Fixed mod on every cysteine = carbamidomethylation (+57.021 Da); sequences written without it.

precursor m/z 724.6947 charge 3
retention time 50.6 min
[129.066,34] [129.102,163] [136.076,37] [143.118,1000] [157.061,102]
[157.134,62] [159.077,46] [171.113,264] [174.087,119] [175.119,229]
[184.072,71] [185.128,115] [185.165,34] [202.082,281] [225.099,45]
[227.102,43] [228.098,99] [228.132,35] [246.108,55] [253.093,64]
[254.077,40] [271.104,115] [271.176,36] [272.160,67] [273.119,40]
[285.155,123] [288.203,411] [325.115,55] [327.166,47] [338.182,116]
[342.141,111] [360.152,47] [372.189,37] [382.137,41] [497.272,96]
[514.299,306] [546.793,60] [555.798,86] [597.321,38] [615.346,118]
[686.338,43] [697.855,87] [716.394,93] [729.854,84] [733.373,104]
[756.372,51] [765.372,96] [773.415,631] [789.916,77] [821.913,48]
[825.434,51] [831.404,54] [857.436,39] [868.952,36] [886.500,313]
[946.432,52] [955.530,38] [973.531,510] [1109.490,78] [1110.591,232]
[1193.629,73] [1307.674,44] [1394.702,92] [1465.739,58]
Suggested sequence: GINSSALASNM[+15.9949]HSIGTTPEIR (prob. 99%)
Mods: oxidation on M11 | Formula: C89H150N28O33S | Precursor mass error: -0.8 ppm | Matched intensity: 86% | Bond coverage: 17 of 20 | Protein match: phosphoenolpyruvate mutase (TDE_1413, Q73MU4) | Protein positions: 125-145 | Protein's organism: Treponema denticola | Neutral mass: 2171.062 Da
Assigned peaks: 143.118 -> a2 | 773.415 -> y7 | 973.531 -> y9 | 288.203 -> y2 | 886.500 -> y8 | 514.299 -> y4 | 202.082 -> int(NS) | 171.113 -> b2 | 1110.591 -> y10 | 175.119 -> y1 | 285.155 -> b3 | 174.087 -> int(NS-28) | 615.346 -> y5 | 338.182 -> int(HSI) | 185.128 -> int(AL) | 733.373 -> y14-64(2+) | 228.098 -> int(SSA-18) | 497.272 -> y4-17 | 765.372 -> y14(2+) | 716.394 -> y6 | 1394.702 -> y13-64 | 697.855 -> y13-64(2+) | 555.798 -> y10(2+) | 729.854 -> y13(2+) | 789.916 -> y15-64(2+) | 1193.629 -> y11-64 | 184.072 -> int(NS-18) | 272.160 -> int(SAL) | 157.134 -> int(AL-28) | 546.793 -> y10-18(2+) | 1465.739 -> y14-64 | 246.108 -> int(SSA) | 756.372 -> y14-18(2+) | 825.434 -> y16-64(2+) | 821.913 -> y15(2+) | 360.152 -> int(NSSA) | 159.077 -> int(SA) | 225.099 -> int(HS) | 1307.674 -> y12-64 | 227.102 -> int(PE) | 686.338 -> y12(2+) | 273.119 -> int(ASN) | 857.436 -> y16(2+) | 955.530 -> y9-18 | 372.189 -> b4 | 271.176 -> y2-17 | 228.132 -> int(IN)

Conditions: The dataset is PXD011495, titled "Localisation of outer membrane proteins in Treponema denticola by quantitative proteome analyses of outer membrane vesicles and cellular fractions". The sample was taken from Treponema denticola ATCC 35405. The sample: strain: ATCC 35405. The digestion used trypsin. The measurements were made on Q Exactive.